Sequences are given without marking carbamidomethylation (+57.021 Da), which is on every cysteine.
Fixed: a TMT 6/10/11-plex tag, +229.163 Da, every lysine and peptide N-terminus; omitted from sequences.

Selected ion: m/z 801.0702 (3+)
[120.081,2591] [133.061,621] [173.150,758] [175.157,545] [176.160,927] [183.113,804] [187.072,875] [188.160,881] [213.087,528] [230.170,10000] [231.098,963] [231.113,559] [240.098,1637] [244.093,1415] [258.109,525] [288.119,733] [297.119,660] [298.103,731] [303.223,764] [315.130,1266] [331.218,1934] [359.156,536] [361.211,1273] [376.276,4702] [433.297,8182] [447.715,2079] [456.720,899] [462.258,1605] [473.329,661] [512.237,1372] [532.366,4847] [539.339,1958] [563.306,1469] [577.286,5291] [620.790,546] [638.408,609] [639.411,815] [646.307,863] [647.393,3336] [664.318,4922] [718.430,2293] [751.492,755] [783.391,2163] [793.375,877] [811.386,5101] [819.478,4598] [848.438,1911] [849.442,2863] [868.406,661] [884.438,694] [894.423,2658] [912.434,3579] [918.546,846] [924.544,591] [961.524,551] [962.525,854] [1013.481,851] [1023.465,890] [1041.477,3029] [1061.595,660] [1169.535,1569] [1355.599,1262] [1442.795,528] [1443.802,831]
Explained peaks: 120.081 -> immonium F; 187.072 -> AD internal; 213.087 -> TE-H2O internal; 230.170 -> tag ion; 231.098 -> TE internal; 240.098 -> EQ-H2O internal; 244.093 -> DQ internal; 258.109 -> EQ internal; 288.119 -> TAD internal; 315.130 -> QAD internal; 359.156 -> TEQ internal; 361.211 -> b1; 376.276 -> y1; 433.297 -> y2; 462.258 -> b2; 532.366 -> y3; 577.286 -> b3; 646.307 -> b4-H2O; 647.393 -> y4; 664.318 -> b4; 718.430 -> y5; 783.391 -> a5; 793.375 -> b5-H2O; 811.386 -> b5; 819.478 -> y6; 884.438 -> a6; 894.423 -> b6-H2O; 912.434 -> b6; 918.546 -> y7; 1013.481 -> a7; 1023.465 -> b7-H2O; 1041.477 -> b7; 1169.535 -> b8; 1355.599 -> b10
Leading candidate: MTDSFTEQADQVTADVGK
Assignment confidence: 0.99
Error: +0.1 ppm; Matched intensity: 74%; Cleavages seen: 16 of 17; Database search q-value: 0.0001; Protein: Dihydropteridine reductase (Qdpr, Q8BVI4); Position in protein: 53-70; Stretches of unproven order: A9-D10

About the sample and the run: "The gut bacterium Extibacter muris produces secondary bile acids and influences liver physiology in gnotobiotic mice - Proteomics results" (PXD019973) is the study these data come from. The sample comes from Mus musculus. The enzyme used for digestion was trypsin. Instrument of acquisition: Q Exactive HF.